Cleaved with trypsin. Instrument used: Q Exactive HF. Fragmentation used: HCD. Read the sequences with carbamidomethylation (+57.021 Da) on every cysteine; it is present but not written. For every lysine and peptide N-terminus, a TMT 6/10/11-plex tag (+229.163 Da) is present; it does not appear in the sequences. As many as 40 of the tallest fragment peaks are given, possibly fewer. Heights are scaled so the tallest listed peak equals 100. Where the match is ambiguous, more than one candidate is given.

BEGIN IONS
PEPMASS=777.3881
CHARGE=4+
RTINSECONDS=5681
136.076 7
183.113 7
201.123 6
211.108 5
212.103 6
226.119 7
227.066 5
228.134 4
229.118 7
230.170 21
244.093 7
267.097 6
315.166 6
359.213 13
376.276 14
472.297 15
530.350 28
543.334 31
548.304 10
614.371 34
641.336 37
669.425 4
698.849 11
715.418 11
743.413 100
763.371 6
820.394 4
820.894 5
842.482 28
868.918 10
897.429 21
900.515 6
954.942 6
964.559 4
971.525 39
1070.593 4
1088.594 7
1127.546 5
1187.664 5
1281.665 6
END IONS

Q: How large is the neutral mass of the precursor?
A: Taking the proton mass 1.00728 off the m/z and then multiplying by 4 gives 3105.523 Da.

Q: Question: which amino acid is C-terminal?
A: K (lysine).

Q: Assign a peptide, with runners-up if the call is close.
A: ELAAEVEVQDGPNEDGEMFMRPGK
Probability correct: 99%

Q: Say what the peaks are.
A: {"376.276": "y1", "530.350": "y3", "964.559": "y6", "548.304": "y7++", "1281.665": "y9", "641.336": "y9++", "698.849": "y10++", "763.371": "y11++", "820.394": "y12++", "868.918": "y13++", "897.429": "y14++", "954.942": "y15++", "359.213": "b1", "472.297": "b2", "543.334": "b3", "614.371": "b4", "743.413": "b5", "842.482": "b6", "971.525": "b7", "1070.593": "b8", "669.425": "y4-NH3", "715.418": "a5", "201.123": "EV-CO internal", "211.108": "EV-H2O internal", "212.103": "PN internal", "228.134": "VQ internal", "229.118": "EV internal", "244.093": "QD internal", "230.170": "whole tag", "820.894": "y12++ isotope"}

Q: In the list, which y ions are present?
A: y1, y3, y6, y7, y9, y10, y11, y12, y13, y14 and y15.